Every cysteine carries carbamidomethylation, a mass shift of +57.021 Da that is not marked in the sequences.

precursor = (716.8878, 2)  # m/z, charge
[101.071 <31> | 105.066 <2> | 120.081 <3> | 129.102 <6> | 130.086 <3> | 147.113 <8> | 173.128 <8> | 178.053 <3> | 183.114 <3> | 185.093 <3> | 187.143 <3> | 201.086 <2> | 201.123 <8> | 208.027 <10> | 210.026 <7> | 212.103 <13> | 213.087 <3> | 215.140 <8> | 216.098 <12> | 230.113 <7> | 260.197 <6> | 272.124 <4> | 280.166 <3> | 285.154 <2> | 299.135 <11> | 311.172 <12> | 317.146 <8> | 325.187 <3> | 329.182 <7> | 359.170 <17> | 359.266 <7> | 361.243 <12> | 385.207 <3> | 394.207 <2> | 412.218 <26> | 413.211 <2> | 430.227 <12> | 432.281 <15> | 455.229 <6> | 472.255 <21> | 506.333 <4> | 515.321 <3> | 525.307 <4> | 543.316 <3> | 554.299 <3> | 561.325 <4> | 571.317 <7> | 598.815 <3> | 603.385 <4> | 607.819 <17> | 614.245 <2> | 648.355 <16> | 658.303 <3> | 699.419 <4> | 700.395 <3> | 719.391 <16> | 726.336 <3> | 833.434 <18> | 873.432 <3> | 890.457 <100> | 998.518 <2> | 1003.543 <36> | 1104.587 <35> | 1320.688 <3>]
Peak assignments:
y1 +K: 147.11
y2 +L: 260.20
y3 +T: 361.24
y4 +A: 432.28
y5 +E: 561.33
y6 +S: 648.36
y7 +A: 719.39
y8 +N: 833.43
y9 +G: 890.46
y10 +L: 1003.54
y11 +T: 1104.59
b2 +LS: 201.12
b3 +Q: 329.18
b4 +T: 430.23
b5 +L: 543.32
y1-H2O: 129.10
y1-NH3: 130.09
y9-NH3: 873.43
y12-H2O²⁺: 607.82
b2-H2O: 183.11
b3-H2O: 311.17
b4-H2O: 412.22
b5-H2O: 525.31
a2: 173.13
a5: 515.32
TL-CO internal: 187.14
EA internal: 201.09
QT-H2O internal: 212.10
TL internal: 215.14
SQ internal: 216.10
QT internal: 230.11
LGN internal: 285.15
SQT-H2O internal: 299.14
SQT internal: 317.15
imm. Q: 101.07
Peptide: LSQTLGNASEATLK - 0.99
Modified residues: none | Molecular formula: C60H105N17O23 | Error: +2.9 ppm | Share of listed intensity explained: 77% | Cleavages seen: 12 of 13 | Organism: Amycolatopsis mediterranei | Measured neutral mass: 1431.761 Da

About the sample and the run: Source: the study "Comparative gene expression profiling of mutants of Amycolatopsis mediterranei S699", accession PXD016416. Derived from Amycolatopsis mediterranei S699. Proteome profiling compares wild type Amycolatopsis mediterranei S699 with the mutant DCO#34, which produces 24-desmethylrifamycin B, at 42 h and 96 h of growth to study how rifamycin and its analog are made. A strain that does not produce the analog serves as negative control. Recorded for this sample: material: cells. Digestion protease: trypsin. Tandem mass spectra were obtained on Q Exactive.